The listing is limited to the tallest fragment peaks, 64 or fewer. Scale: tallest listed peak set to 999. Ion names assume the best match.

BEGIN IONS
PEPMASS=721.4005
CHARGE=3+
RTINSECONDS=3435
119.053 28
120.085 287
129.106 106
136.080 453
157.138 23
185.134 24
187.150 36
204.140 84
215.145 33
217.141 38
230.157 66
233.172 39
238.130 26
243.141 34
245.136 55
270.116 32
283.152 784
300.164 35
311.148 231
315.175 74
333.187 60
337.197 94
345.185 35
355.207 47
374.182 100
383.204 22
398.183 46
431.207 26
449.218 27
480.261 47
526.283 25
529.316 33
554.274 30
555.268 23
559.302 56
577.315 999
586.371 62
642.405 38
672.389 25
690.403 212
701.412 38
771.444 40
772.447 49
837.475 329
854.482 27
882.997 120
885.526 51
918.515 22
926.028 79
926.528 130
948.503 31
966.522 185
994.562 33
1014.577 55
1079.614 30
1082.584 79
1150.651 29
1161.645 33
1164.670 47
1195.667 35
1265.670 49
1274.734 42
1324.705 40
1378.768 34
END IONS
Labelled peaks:
994.562: b8-H2O
Shortlist:
1. EEKIKRIDALEFLPFEGK | toss-up
Observed mass: 2161.180 Da

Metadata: Organism: Homo sapiens. Fragmentation used: HCD.